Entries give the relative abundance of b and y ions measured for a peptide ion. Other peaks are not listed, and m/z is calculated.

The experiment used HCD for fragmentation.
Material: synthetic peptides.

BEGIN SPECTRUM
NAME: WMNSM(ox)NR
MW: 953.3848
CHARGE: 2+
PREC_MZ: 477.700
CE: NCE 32
mass/charge,rel. int.,annotation
175.119,1031,y1
289.162,853,y2
318.127,848,b2
436.197,492,y3
523.229,2476,y4
637.272,10000,y5
768.313,6953,y6
END SPECTRUM

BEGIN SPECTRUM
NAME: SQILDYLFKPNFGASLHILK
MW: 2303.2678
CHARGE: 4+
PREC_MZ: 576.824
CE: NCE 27
mass/charge,rel. int.,annotation
147.113,450,y1
216.098,10000,b2
255.674,157,y4++
260.197,341,y2
329.182,1793,b3
355.732,371,y6++
373.281,293,y3
391.250,270,y7++
419.761,335,y8++
442.263,317,y12+++
442.266,317,b4
491.286,377,y13+++
493.295,185,y9++
510.340,431,y4
528.980,359,y14+++
557.293,178,b5
583.335,1359,y15+++
598.843,1637,y11++
621.677,1121,y16+++
623.424,230,y5
659.372,2246,y17+++
662.890,1263,y12++
697.066,2109,y18+++
710.456,1141,y6
720.356,247,b6
736.425,4973,y13++
781.493,792,y7
792.967,3691,y14++
833.440,149,b7
838.515,1065,y8
874.498,3250,y15++
932.012,7681,y16++
980.509,179,b8
988.554,1284,y17++
1196.679,1365,y11
END SPECTRUM

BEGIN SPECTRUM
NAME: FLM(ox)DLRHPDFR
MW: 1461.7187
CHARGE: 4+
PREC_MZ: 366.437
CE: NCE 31
mass/charge,rel. int.,annotation
175.119,1020,y1
261.160,269,b2
267.637,4666,y4++
314.175,1215,y7+++
322.187,10000,y2
336.167,241,y5++
352.518,59,y8+++
401.529,148,y9+++
414.217,197,y6++
437.214,3000,y3
439.224,417,y10+++
470.759,2471,y7++
523.222,54,b4
528.273,1427,y8++
534.267,1764,y4
601.790,765,y9++
671.326,424,y5
792.407,130,b6
END SPECTRUM

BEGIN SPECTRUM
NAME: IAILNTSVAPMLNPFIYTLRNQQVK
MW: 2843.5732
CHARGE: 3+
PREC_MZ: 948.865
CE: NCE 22
mass/charge,rel. int.,annotation
147.113,326,y1
185.128,1046,b2
298.213,1967,b3
411.297,846,b4
525.340,487,b5
626.387,823,b6
713.419,517,b7
810.946,431,y13++
812.488,953,b8
883.525,1132,b9
981.535,10000,y16++
1017.054,8281,y17++
1066.588,3025,y18++
1110.104,3369,y19++
1111.618,441,b11
1160.628,2632,y20++
1217.649,2976,y21++
1274.191,864,y22++
END SPECTRUM

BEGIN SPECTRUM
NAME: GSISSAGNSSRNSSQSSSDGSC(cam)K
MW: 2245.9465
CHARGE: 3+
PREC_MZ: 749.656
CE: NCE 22
mass/charge,rel. int.,annotation
258.145,847,b3
345.177,2111,b4
432.209,704,b5
451.197,616,y4
503.246,1300,b6
521.709,646,y10++
566.224,517,y5
603.279,957,b13++
646.795,758,b14++
653.256,781,y6
710.824,1617,b15++
740.288,1262,y7
743.813,886,y14++
754.340,781,b16++
787.329,1519,y15++
827.320,2267,y8
844.350,1183,y16++
872.861,10000,y17++
908.380,4265,y18++
951.896,8667,y19++
955.379,919,y9
995.412,9653,y20++
END SPECTRUM